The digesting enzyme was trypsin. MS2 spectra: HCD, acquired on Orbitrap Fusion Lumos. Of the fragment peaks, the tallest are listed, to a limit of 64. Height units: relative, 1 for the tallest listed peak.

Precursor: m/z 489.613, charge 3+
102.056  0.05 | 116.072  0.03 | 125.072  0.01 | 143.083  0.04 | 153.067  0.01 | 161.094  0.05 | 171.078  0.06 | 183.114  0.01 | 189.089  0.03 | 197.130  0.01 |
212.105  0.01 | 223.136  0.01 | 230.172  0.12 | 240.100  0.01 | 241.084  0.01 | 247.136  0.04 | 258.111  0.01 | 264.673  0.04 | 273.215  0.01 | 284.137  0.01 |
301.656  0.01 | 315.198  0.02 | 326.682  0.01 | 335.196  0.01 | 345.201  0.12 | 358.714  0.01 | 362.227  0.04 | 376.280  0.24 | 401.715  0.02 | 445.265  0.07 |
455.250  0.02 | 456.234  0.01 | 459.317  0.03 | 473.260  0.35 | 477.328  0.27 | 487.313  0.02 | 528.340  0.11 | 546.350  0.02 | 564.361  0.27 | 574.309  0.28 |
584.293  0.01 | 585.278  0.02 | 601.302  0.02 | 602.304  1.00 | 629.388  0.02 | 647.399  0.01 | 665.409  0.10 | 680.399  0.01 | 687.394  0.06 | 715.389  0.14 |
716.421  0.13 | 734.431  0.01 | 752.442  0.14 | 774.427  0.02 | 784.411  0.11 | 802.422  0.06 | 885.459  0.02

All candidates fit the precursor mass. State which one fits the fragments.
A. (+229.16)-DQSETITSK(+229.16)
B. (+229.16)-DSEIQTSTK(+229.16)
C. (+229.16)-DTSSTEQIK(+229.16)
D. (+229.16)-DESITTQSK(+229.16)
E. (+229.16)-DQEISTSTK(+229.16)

Candidate E, (+229.16)-DQEISTSTK(+229.16).

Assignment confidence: 99%
Annotation: 376.280: y1, 477.328: y2, 564.361: y3, 665.409: y4, 752.442: y5, 345.201: b1, 473.260: b2, 602.304: b3, 715.389: b4, 802.422: b5, 459.317: y2-H2O, 546.350: y3-H2O, 647.399: y4-H2O, 734.431: y5-H2O, 455.250: b2-H2O, 456.234: b2-NH3, 584.293: b3-H2O, 585.278: b3-NH3, 784.411: b5-H2O, 885.459: b6-H2O, 445.265: a2, 574.309: a3, 687.394: a4, 774.427: a5, 161.094: int. ST-CO, 171.078: int. ST-H2O, 189.089: int. ST, 240.100: int. QE-H2O, 258.111: int. QE, 102.056: imm. E, 230.172: cleaved tag